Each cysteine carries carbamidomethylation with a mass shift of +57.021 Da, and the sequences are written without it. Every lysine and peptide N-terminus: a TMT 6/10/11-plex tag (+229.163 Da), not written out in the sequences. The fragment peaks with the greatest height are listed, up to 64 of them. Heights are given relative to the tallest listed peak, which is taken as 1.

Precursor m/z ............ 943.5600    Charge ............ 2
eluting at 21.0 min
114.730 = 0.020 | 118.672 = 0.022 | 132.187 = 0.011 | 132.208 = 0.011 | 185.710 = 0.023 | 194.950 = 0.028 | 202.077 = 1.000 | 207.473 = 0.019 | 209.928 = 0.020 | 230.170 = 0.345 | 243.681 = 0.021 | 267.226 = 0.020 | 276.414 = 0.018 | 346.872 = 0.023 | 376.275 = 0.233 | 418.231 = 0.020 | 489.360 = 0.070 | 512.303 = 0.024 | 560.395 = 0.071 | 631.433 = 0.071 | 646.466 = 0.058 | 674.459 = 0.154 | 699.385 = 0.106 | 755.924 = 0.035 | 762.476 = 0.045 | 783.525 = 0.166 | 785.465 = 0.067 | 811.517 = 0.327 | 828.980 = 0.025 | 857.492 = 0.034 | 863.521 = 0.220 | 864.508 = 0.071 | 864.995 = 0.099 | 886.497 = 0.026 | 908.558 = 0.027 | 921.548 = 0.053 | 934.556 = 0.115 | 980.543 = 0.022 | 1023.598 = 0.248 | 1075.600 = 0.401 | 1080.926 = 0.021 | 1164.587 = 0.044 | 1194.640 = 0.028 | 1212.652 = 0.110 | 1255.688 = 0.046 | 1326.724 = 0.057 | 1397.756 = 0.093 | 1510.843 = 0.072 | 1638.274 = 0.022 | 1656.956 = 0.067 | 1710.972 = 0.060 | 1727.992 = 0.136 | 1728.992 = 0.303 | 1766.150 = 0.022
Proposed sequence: SKHPDTMAAIK
Conf.: almost certain, 99%
PTMs: only the fixed ones
Elemental formula: C75[13C]12H147N18[15N]3O22S
Monoisotopic mass: 1885.1064 Da
Precursor error: -0.5 ppm
Neutral mass: 1885.105 Da
Order taken from the database: P4-D5
Explained peaks:
376.275	y1 +K
489.360	y2 +I
560.395	y3 +A
631.433	y4 +A
762.476	y5 +M
863.521	y6 +T
1075.600	y8 +PD
1212.652	y9 +H
785.465	y10(2+) +K
674.459	b2 +SK
811.517	b3 +H
1023.598	b5 +PD
512.303	b5(2+)
1255.688	b7 +TM
1326.724	b8 +A
1397.756	b9 +A
699.385	b9(2+)
1510.843	b10 +I
755.924	b10(2+)
1194.640	y9-H2O
646.466	a2
783.525	a3
934.556	precursor-H2O(2+)
230.170	whole tag

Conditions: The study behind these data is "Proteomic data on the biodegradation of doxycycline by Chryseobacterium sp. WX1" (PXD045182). The material is from Chryseobacterium sp. P567. Sample conditions: strain: WX1; material: cells; time: 24 h; medium: doxycycline degradation medium. enzyme=trypsin. The instrument was Orbitrap Exploris 480, and the fragmentation method was HCD.